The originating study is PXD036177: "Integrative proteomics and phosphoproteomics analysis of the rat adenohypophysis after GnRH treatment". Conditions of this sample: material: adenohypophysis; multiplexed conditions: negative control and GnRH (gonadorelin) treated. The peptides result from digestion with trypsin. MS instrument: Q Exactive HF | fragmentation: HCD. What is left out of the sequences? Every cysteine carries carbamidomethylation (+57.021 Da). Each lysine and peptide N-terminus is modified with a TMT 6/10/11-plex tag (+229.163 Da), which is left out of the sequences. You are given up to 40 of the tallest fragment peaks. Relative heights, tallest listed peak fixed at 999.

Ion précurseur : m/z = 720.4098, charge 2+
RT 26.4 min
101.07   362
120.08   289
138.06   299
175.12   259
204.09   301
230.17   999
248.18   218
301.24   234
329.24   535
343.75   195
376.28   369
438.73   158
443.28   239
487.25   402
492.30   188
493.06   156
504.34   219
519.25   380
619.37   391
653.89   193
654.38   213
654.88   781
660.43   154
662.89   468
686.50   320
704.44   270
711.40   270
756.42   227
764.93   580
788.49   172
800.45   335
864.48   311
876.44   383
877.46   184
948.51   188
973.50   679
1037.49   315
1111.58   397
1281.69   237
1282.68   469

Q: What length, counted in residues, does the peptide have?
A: Residues: 9.

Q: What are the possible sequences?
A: VYCGAGVQK
Match confidence: high, 99%

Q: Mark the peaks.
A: 376.28 [y1]; 504.34 [y2]; 660.43 [y4]; 788.49 [y6]; 948.51 [y7]; 1111.58 [y8]; 329.24 [b1]; 492.30 [b2]; 301.24 [a1]; 711.40 [prec-H2O(2+)]; 101.07 [imm. Q]; 230.17 [whole tag]

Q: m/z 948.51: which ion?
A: The signal at m/z 948.51 is annotated y7: the last 7 residues (CGAGVQK), charge 1+.